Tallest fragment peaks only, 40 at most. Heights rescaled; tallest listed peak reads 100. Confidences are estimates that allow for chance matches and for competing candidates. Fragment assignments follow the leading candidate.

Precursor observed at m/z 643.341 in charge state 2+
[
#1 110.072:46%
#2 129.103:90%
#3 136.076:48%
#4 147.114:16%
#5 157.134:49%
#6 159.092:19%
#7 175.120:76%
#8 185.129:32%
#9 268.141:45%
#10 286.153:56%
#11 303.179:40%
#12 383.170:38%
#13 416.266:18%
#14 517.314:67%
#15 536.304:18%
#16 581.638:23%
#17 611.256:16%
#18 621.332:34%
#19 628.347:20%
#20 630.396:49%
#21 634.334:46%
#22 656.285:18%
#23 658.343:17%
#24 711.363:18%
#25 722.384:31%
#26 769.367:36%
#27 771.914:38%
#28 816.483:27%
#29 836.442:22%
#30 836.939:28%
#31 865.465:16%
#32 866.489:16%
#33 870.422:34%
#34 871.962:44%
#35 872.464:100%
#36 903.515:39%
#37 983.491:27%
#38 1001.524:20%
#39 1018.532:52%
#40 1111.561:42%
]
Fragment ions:
m/z 175.120: y1
m/z 303.179: y2
m/z 416.266: y3
m/z 517.314: y4
m/z 630.396: y5
m/z 816.483: y6
m/z 903.515: y7
m/z 1018.532: y8
m/z 268.141: b2
m/z 383.170: b3
m/z 656.285: b5
m/z 769.367: b6
m/z 870.422: b7
m/z 983.491: b8
m/z 1111.561: b9
m/z 286.153: y2-NH3
m/z 1001.524: y8-NH3
m/z 634.334: prec-H2O^2
m/z 159.092: imm. W
First choice: [-17.0265]-QRDSWITIQR (99%)
Mods: cyclisation to pyroglutamate on the N-terminus | Elemental formula: C56H88N18O17 | Theoretical neutral mass: 1284.6575 Da | Intensity explained: 51% | Backbone bonds with an ion: 8 of 9 | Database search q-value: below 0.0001 | Order not shown by the fragments: Q1-R2

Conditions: Sample details: material: cells; genotype: wild type; treatment: electron donor: ethanol; dose: 20 mM; medium: sulfate basal medium with cobalt and vitamin B12; time: mid-exponential phase. Enzyme: trypsin. Tandem mass spectra were obtained on Orbitrap Exploris 480 by means of HCD fragmentation.